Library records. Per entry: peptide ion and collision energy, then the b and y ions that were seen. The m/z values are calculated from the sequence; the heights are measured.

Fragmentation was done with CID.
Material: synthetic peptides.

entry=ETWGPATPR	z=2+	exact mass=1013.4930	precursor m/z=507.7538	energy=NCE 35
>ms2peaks
175.119   50 <y(1)> | 231.098   67 <b(2)> | 271.158   100 <y(5)(2+)>
272.172   999 <y(2)> | 299.669   33 <y(6)(2+)> | 373.219   549 <y(3)>
392.709   716 <y(7)(2+)> | 417.177   50 <b(3)> | 443.233   17 <y(8)(2+)>
444.257   33 <y(4)> | 474.198   166 <b(4)> | 541.309   816 <y(5)>
598.331   466 <y(6)> | 642.288   33 <b(6)> | 743.336   100 <b(7)>
784.410   250 <y(7)>
$$$$

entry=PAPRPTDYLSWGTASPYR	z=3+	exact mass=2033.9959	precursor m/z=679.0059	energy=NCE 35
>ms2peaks
338.182   100 <y(2)> | 347.680   10 <y(6)(2+)> | 368.193   60 <b(7)(2+)>
422.251   50 <b(4)> | 435.235   430 <y(3)> | 449.725   140 <b(8)(2+)>
469.230   190 <y(8)(2+)> | 506.267   260 <b(9)(2+)> | 512.746   110 <y(9)(2+)>
519.304   30 <b(5)> | 522.267   799 <y(4)> | 549.783   420 <b(10)(2+)>
569.288   30 <y(10)(2+)> | 593.304   390 <y(5)> | 620.352   170 <b(6)>
642.822   609 <b(11)(2+)> | 650.820   50 <y(11)(2+)> | 671.333   270 <b(12)(2+)>
694.352   420 <y(6)> | 708.333   40 <y(12)(2+)> | 721.857   320 <b(13)(2+)>
735.378   80 <b(7)> | 751.373   999 <y(7)> | 757.375   699 <b(14)(2+)>
758.857   90 <y(13)(2+)> | 800.891   340 <b(15)(2+)> | 807.383   20 <y(14)(2+)>
885.434   20 <y(15)(2+)> | 898.442   140 <b(8)> | 930.949   20 <b(17)(2+)>
933.960   230 <y(16)(2+)> | 937.453   220 <y(8)> | 969.479   20 <y(17)(2+)>
1011.526   320 <b(9)> | 1024.485   180 <y(9)> | 1098.558   240 <b(10)>
1137.569   10 <y(10)> | 1284.637   30 <b(11)>
$$$$

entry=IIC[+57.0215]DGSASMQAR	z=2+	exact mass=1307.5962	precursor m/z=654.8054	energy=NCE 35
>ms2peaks
227.175   90 <b(2)> | 246.156   40 <y(2)> | 374.215   110 <y(3)>
375.682   30 <y(7)(2+)> | 387.206   130 <b(3)> | 502.233   80 <b(4)>
505.255   110 <y(4)> | 541.721   999 <y(10)(2+)> | 559.254   30 <b(5)>
592.287   290 <y(5)> | 598.263   180 <y(11)(2+)> | 646.286   509 <b(6)>
663.324   230 <y(6)> | 717.324   90 <b(7)> | 750.356   90 <y(7)>
804.356   40 <b(8)> | 807.378   230 <y(8)> | 922.405   300 <y(9)>
935.396   50 <b(9)> | 1063.455   50 <b(10)> | 1082.435   529 <y(10)>
1134.492   40 <b(11)>
$$$$

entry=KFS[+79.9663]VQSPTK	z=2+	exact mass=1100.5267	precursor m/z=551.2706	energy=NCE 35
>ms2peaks
248.160   70 <y(2)> | 276.171   629 <b(2)> | 330.190   10 <y(6)(2+)>
345.213   769 <y(3)> | 427.694   130 <b(7)(2+)> | 432.245   729 <y(4)>
443.169   90 <b(3)> | 478.218   20 <b(8)(2+)> | 487.223   100 <y(8)(2+)>
542.237   999 <b(4)> | 560.304   240 <y(5)> | 659.372   949 <y(6)>
670.296   200 <b(5)> | 757.328   130 <b(6)> | 826.371   400 <y(7)>
955.428   100 <b(8)> | 973.439   450 <y(8)>
$$$$

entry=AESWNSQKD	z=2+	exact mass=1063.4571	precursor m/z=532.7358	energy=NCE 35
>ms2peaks
201.087   260 <b(2)> | 239.119   10 <y(4)(2+)> | 262.140   140 <y(2)>
288.119   80 <b(3)> | 389.180   20 <y(6)(2+)> | 390.198   90 <y(3)>
432.696   210 <y(7)(2+)> | 466.217   220 <b(8)(2+)> | 474.198   100 <b(4)>
477.230   210 <y(4)> | 497.217   120 <y(8)(2+)> | 588.241   110 <b(5)>
591.273   250 <y(5)> | 675.273   50 <b(6)> | 777.353   180 <y(6)>
803.332   170 <b(7)> | 864.385   999 <y(7)> | 931.427   30 <b(8)>
$$$$